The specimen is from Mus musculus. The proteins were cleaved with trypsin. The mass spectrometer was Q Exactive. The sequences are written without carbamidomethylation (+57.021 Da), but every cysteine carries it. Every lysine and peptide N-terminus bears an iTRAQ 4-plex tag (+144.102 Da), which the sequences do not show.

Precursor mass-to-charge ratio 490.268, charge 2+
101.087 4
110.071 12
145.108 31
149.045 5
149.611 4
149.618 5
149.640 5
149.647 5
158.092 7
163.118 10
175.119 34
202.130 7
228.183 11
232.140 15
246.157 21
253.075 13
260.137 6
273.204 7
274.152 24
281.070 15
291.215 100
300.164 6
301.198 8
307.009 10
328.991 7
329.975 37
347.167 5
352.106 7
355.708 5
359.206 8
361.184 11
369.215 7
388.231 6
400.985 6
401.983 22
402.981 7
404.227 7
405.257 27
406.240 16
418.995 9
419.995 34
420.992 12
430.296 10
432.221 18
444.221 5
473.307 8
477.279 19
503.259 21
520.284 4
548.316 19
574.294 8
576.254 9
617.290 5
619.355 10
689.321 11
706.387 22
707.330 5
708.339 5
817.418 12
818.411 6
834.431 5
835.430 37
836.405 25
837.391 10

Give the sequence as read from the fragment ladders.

Given a precursor m/z of 490.268 and a charge of 2+, the neutral mass equals 978.521 Da.

The y series is read from the C-terminus and starts from water plus a proton (19.018):
y1 291.215: +272.197 = K(+144.10)
y2 406.240: +115.025 = D
y3 477.279: +71.039 = A
y4 548.316: +71.037 = A
y5 619.355: +71.039 = A
y6 706.387: +87.032 = S
The last y ion falls 273.14 short of MH+, which corresponds to E with the terminal +144.10

b series, read from the N-terminus, starting from a proton (1.007):
b1 274.152: +273.145 = E with the terminal +144.10
b2 361.184: +87.032 = S
b3 432.221: +71.037 = A
b4 503.259: +71.038 = A
b5 574.294: +71.035 = A
b6 689.321: +115.027 = D
Between the last b ion and the whole peptide (MH+ - H2O): 272.20 = K(+144.10)

Matched to ESAAADK, 978.523 Da calc.

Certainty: 0.99
Ions assigned:
  145.108 cleaved tag
  246.157 a(1)
  273.204 y(1)-H2O
  274.152 b(1)
  291.215 y(1)
  361.184 b(2)
  388.231 y(2)-H2O
  404.227 a(3)
  406.240 y(2)
  432.221 b(3)
  477.279 y(3)
  503.259 b(4)
  548.316 y(4)
  574.294 b(5)
  619.355 y(5)
  689.321 b(6)
  706.387 y(6)